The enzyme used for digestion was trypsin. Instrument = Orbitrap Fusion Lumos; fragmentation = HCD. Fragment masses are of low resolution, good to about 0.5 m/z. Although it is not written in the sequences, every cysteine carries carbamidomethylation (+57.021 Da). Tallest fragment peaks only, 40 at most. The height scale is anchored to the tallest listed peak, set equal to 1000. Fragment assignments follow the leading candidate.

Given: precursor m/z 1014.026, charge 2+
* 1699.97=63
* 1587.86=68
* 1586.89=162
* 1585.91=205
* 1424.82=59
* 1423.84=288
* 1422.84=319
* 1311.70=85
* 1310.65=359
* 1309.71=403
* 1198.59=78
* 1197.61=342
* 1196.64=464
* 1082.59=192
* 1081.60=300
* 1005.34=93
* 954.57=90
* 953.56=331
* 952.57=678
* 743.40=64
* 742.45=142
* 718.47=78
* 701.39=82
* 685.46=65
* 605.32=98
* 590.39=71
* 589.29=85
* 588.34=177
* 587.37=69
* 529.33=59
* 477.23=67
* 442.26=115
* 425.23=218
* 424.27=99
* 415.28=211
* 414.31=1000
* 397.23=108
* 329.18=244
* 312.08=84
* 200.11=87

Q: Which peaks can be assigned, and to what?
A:
- y4, 414.31
- y5, 529.33
- y7, 685.46
- y8, 742.45
- y10, 952.57
- y10²⁺, 477.23
- y11, 1081.60
- y12, 1196.64
- y13, 1309.71
- y14, 1422.84
- y15, 1585.91
- b2, 200.11
- b3, 329.18
- b4, 442.26
- b5, 605.32
- b6, 718.47
- y4-NH3, 397.23
- b3-NH3, 312.08
- b4-H2O, 424.27
- b4-NH3, 425.23
- b5-H2O, 587.37
- b5-NH3, 588.34
- b6-NH3, 701.39
- precursor-H2O²⁺, 1005.34
- y4 iso1, 415.28
- b5-NH3 iso1, 589.29
- y8 iso1, 743.40
- y10 iso1, 953.56
- y11 iso1, 1082.59
- y12 iso1, 1197.61
- y13 iso1, 1310.65
- y14 iso1, 1423.84
- y15 iso1, 1586.89

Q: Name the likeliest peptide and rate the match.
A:
* QAELYLLDEPIGGVDPAAR [0.99]

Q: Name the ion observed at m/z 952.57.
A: At m/z 952.57 the ion is y10, which denotes the last 10 residues (PIGGVDPAAR), charge 1+.

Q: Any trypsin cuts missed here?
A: It has none.